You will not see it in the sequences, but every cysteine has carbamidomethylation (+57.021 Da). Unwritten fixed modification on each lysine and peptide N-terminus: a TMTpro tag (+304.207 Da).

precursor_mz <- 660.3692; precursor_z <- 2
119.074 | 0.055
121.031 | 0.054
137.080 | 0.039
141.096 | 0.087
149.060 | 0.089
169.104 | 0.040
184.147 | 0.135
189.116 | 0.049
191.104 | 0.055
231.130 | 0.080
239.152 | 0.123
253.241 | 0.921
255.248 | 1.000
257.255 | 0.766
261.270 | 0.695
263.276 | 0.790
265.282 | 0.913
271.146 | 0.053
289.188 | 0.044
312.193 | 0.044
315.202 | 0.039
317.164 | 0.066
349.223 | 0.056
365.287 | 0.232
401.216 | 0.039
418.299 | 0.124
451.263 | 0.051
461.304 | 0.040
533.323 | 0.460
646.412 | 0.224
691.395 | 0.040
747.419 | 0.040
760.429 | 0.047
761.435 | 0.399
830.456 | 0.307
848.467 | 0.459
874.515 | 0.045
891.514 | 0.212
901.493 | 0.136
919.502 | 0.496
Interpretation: LDIDSAPITA
P(correct): 0.99
Modifications: only the fixed ones
Molecular formula: C52[13C]7H99N11[15N]2O20
Backbone bonds with an ion: 7 of 9
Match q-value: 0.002
Peptide ends: one end was not made by the enzyme
Peak labels: 191.104 [y2], 312.193 [internal-PIT], 418.299 [b1], 533.323 [b2], 646.412 [b3], 761.435 [b4], 830.456 [b5-H2O], 848.467 [b5], 891.514 [a6], 901.493 [b6-H2O], 919.502 [b6]

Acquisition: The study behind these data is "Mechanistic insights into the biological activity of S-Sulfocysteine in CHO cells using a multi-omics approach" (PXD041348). Sample source (organism): Cricetulus griseus. Experimental condition: run type: fraction series; strain: CHO-K1 GS; material: cells; extract: tryptic peptides, high pH reversed-phase fraction; fraction: fraction 2. The enzyme used for digestion was trypsin. The measurements were made on timsTOF Pro.